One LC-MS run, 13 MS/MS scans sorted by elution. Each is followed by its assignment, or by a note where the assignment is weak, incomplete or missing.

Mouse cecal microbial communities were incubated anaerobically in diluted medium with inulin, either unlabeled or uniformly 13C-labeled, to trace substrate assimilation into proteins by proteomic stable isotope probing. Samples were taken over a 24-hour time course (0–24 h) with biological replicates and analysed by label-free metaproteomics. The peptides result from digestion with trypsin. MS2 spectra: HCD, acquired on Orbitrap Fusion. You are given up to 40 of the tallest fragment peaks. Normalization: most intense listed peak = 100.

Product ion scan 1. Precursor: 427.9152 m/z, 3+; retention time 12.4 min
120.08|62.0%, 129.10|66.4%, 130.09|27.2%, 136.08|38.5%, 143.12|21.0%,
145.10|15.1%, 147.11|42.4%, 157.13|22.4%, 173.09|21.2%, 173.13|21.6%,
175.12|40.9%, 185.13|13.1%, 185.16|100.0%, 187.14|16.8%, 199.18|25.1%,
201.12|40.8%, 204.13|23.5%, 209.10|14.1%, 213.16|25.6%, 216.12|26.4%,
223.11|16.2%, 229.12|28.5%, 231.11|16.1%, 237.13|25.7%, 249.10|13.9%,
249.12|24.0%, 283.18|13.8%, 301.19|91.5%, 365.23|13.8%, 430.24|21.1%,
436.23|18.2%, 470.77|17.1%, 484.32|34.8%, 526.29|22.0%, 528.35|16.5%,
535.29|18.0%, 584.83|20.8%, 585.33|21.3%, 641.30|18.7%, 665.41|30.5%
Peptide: IVEFQHVKPGK (high)
Precursor error: -0.3 ppm; Bond coverage: 8 of 10
Assignments:
120.08 imm F
129.10 y1-H2O
130.09 y1-NH3
147.11 y1
185.16 a2
201.12 int(VE-CO)
204.13 y2
213.16 b2
229.12 int(VE)
237.13 int(HV)
283.18 y3-H2O
301.19 y3
365.23 int(HVK)
470.77 y8^2
526.29 y9-H2O^2
528.35 y5
535.29 y9^2
584.83 y10^2
585.33 y10^2 iso1
665.41 y6

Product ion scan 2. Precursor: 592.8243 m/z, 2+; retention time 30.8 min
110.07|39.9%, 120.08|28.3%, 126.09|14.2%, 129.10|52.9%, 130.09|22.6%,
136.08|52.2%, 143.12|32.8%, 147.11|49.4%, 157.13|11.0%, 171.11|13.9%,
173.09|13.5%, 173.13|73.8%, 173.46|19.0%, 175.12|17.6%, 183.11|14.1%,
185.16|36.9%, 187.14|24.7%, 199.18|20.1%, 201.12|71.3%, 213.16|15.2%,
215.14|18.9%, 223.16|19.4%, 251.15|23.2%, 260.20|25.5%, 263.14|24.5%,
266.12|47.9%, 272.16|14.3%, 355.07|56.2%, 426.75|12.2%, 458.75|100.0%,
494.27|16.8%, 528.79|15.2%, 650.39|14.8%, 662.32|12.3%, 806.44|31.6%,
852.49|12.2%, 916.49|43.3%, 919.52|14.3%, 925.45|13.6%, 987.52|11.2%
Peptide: GAHIGNFVEIK (high)
Precursor error: -0.8 ppm; Bond coverage: 5 of 10
Assignments:
110.07 imm H
120.08 imm F
129.10 y1-H2O
130.09 y1-NH3
147.11 y1
260.20 y2
266.12 b3
528.79 y9^2
806.44 y7
919.52 y8
925.45 b9

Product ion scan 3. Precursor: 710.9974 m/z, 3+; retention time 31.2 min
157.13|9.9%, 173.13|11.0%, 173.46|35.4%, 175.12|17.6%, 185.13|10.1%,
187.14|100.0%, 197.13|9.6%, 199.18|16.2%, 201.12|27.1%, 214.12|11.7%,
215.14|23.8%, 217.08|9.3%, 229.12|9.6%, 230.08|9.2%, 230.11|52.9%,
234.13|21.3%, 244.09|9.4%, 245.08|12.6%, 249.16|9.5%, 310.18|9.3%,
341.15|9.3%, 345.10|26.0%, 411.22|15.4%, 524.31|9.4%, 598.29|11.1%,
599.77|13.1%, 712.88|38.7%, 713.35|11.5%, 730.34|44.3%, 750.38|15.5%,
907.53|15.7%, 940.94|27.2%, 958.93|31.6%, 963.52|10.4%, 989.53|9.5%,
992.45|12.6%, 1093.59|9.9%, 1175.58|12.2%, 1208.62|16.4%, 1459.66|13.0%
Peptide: TIDNDLPVTDHC[Carbamidomethyl]PGYGSAAK (low)
Assignments:
187.14 a2
197.13 b2-H2O
201.12 y2-NH3
215.14 b2
230.11 int(SAA)
345.10 int(DND)
730.34 y14^2
750.38 y8
958.93 y18^2
1459.66 y14

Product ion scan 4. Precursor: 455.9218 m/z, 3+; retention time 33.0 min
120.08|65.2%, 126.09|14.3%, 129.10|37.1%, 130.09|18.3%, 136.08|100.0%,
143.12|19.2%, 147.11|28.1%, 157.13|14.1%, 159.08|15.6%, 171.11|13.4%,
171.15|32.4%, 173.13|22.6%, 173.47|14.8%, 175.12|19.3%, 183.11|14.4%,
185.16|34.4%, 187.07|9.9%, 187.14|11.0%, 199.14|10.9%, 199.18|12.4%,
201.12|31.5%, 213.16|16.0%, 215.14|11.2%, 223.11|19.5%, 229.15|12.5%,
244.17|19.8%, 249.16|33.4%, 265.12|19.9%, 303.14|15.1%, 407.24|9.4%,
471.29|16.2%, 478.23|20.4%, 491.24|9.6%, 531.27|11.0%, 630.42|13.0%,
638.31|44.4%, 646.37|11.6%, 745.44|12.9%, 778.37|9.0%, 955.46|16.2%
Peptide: VVLVPDHFTPNK (fairly high)
Precursor error: -1.2 ppm; Bond coverage: 3 of 11
Assignments:
120.08 imm F
129.10 y1-H2O
130.09 y1-NH3
147.11 y1
171.15 a2
199.14 b2
478.23 y8^2
955.46 y8

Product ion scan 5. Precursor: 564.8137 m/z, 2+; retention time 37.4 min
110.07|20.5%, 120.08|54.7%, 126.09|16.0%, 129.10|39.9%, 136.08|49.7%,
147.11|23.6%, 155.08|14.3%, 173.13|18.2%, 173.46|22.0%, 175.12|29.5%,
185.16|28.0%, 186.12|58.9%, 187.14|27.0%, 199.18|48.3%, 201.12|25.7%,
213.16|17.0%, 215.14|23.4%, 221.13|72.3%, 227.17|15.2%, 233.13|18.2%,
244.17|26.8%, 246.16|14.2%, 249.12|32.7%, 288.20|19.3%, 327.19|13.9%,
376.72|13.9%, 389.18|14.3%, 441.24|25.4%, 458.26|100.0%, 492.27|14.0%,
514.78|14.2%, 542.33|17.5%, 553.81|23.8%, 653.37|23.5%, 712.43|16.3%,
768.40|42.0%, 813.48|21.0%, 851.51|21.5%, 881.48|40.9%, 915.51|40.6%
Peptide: NVPGLLM[Oxidation]AAAR (fairly high)
Precursor error: +0.6 ppm; Bond coverage: 3 of 10
Assignments:
175.12 y1
186.12 a2
246.16 y2
458.26 y9^2
851.51 y9-CH4SO
915.51 y9

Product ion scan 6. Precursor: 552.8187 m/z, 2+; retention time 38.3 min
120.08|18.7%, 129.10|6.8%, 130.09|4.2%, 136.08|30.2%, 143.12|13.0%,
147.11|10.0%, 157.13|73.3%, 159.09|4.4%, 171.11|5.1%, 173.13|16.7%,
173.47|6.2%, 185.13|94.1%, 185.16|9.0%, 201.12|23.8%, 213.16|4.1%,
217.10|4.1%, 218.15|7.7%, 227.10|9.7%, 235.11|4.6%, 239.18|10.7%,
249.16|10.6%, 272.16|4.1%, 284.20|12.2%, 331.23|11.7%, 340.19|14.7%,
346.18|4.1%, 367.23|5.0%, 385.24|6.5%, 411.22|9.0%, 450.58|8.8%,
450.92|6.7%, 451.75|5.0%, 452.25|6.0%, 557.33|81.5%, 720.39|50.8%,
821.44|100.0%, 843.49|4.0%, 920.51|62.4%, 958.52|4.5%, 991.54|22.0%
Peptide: LAVTYPEIAK (high)
Precursor error: +0.2 ppm; Bond coverage: 8 of 9
Assignments:
129.10 y1-H2O
130.09 y1-NH3
136.08 imm Y
143.12 int(AV-CO)
147.11 y1
157.13 a2
171.11 int(AV)
185.13 b2
201.12 y2-NH3
218.15 y2
227.10 int(PE)
272.16 int(AVT)
284.20 b3
331.23 y3
340.19 int(PEI)
367.23 b4-H2O
385.24 b4
411.22 y7^2
451.75 y8-H2O^2
557.33 y5
720.39 y6
821.44 y7
920.51 y8
958.52 b9
991.54 y9

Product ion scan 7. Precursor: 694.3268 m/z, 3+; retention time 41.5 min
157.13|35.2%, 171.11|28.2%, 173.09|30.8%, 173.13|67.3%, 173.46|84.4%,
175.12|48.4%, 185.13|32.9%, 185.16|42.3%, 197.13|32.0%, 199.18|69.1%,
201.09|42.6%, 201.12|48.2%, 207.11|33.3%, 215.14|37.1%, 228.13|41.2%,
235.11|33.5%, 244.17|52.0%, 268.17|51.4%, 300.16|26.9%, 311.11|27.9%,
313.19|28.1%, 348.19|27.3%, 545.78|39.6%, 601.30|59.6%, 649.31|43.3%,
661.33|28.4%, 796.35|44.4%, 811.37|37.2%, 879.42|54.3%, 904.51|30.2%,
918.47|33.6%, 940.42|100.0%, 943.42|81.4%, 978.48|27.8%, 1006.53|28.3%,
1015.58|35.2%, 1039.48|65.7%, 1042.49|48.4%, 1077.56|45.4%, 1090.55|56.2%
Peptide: GIHPDYQEVVFM[Oxidation]DSATGAK (fairly high)
Precursor error: +0.7 ppm; Bond coverage: 7 of 18
Assignments:
171.11 b2
201.12 y2-NH3
649.31 y7
796.35 y8
811.37 b7
879.42 y9-CH4SO
940.42 b8
943.42 y9
978.48 y10-CH4SO
1039.48 b9
1042.49 y10
1077.56 y11-CH4SO

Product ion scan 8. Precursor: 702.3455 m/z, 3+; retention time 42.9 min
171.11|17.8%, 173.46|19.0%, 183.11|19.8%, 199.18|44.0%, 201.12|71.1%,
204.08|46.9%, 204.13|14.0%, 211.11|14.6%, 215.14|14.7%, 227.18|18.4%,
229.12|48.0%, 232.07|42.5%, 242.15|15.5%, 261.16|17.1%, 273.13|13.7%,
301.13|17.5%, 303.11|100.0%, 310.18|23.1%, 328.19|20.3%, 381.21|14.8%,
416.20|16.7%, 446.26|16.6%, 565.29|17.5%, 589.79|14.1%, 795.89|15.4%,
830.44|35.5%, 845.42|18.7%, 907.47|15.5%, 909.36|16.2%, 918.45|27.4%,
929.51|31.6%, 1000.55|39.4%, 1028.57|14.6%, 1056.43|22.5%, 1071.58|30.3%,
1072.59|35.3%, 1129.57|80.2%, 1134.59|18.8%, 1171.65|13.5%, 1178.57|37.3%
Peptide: C[Carbamidomethyl]AAIVAENFPEAEKEGLEK (fairly high)
Precursor error: -0.0 ppm; Bond coverage: 6 of 18
Assignments:
204.08 a2
232.07 b2
303.11 b3
416.20 b4
446.26 y4
565.29 y10^2
795.89 y14^2
845.42 y15^2
1129.57 y10

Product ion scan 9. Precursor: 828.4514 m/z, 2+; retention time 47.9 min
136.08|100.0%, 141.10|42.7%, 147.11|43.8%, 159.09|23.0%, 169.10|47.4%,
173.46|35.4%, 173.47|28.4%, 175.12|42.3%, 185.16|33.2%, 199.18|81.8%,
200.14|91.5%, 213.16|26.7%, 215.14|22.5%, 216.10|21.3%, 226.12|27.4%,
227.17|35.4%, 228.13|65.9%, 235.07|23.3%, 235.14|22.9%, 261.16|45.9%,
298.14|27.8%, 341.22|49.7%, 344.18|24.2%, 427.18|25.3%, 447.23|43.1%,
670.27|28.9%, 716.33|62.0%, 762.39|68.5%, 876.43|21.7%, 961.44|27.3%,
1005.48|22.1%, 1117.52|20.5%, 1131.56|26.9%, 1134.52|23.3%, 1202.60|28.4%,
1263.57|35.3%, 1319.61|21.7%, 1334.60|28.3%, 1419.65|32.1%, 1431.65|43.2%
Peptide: NIILAANQAAALSEEK (fairly high)
Precursor error: -0.5 ppm; Bond coverage: 5 of 15
Assignments:
147.11 y1
200.14 a2
228.13 b2
341.22 b3
1131.56 y11
1202.60 y12

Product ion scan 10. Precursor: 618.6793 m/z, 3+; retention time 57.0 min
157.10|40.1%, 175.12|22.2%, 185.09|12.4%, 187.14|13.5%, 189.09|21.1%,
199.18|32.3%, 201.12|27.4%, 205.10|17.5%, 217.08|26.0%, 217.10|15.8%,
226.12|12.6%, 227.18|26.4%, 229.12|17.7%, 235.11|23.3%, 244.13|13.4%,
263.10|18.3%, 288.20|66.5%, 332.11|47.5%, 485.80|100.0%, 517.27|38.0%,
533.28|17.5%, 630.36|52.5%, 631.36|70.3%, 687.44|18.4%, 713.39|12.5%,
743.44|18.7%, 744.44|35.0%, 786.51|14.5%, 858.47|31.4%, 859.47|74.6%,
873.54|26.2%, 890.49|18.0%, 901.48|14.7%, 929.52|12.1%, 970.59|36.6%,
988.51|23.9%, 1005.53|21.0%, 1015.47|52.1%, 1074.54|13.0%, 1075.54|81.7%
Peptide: TGRPALETVFTVLHAGGK (low)
Assignments:
244.13 y3-NH3
713.39 y14-NH3^2
929.52 y9

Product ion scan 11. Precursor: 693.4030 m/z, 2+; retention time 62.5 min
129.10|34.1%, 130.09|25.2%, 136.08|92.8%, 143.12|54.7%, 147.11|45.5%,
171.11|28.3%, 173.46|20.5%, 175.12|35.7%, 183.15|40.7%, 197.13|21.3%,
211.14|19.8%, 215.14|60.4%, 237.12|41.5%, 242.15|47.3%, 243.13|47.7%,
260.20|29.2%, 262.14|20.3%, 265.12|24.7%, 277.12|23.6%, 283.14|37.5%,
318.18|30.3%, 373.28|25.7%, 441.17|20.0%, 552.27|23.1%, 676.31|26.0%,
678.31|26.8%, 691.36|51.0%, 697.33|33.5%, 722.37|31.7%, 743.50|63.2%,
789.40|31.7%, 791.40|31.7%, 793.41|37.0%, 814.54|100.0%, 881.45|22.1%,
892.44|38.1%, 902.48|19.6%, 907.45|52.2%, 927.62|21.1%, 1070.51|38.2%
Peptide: ETNNLAGSILLLK (high)
Precursor error: -0.8 ppm; Bond coverage: 6 of 12
Assignments:
129.10 y1-H2O
130.09 y1-NH3
147.11 y1
242.15 int(LAG)
260.20 y2
373.28 y3
441.17 b4-H2O
743.50 y7
814.54 y8
927.62 y9

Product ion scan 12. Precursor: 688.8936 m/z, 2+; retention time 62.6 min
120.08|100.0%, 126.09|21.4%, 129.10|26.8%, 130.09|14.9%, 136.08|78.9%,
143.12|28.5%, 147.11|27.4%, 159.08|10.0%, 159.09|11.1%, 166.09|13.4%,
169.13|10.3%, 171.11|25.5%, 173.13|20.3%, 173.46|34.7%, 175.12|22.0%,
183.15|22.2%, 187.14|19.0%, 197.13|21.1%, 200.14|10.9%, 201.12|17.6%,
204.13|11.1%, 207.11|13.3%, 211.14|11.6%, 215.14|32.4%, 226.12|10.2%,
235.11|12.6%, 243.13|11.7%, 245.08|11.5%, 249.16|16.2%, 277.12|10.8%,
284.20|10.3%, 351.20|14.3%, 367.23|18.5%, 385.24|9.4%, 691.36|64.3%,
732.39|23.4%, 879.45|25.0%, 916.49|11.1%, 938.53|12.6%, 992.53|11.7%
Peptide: AVITLFGATGDLAK (fairly high)
Precursor error: +1.1 ppm; Bond coverage: 6 of 13
Assignments:
120.08 imm F
129.10 y1-H2O
130.09 y1-NH3
143.12 a2
147.11 y1
171.11 b2
200.14 y2-H2O
201.12 y2-NH3
284.20 b3
367.23 b4-H2O
385.24 b4
732.39 y8
879.45 y9
992.53 y10

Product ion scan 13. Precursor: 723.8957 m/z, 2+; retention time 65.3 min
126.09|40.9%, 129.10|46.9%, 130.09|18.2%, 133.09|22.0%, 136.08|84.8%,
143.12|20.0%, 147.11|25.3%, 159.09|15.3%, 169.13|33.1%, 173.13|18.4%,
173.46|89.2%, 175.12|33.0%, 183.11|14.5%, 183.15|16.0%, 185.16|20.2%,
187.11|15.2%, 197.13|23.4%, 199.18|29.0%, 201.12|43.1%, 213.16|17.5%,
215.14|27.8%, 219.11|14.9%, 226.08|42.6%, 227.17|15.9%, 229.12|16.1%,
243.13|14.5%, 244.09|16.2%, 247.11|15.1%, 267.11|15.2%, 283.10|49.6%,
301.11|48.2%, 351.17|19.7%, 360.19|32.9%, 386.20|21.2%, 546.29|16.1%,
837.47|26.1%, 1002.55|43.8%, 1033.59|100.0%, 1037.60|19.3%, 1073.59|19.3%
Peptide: ENGLPVYVSILDK (low); alternatively ENGIPVYVSILDK (low)
These differ only by I and L, which have the same mass.
Assignments under the best match:
129.10 y1-H2O
130.09 y1-NH3
136.08 imm Y
147.11 y1
226.08 b2-H2O
244.09 b2
283.10 b3-H2O
301.11 b3
360.19 int(PVY)
546.29 int(PVYVS)
837.47 y7
1033.59 y9